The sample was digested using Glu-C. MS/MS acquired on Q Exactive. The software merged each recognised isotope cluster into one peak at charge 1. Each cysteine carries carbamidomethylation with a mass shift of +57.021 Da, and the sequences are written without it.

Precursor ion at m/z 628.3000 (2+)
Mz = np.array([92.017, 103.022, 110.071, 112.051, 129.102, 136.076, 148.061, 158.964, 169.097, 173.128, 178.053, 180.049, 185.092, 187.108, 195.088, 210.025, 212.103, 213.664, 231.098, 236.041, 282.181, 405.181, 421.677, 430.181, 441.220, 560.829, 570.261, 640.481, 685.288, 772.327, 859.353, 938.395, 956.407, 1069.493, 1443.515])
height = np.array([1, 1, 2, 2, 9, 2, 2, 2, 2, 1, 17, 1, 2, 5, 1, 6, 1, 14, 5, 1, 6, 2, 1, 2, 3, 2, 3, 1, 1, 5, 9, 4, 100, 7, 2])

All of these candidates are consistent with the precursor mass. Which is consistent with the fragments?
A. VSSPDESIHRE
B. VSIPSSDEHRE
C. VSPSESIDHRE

Option B. b and y ions with a match: 4 for A, 10 for B and 4 for C.

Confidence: 99%
Assignments:
- 148.061: y1
- 441.220: y3
- 570.261: y4
- 685.288: y5
- 772.327: y6
- 859.353: y7
- 430.181: y7^2
- 956.407: y8
- 1069.493: y9
- 187.108: b2
- 938.395: y8-H2O
- 169.097: b2-H2O
- 282.181: b3-H2O
- 185.092: int. PS
- 110.071: immonium H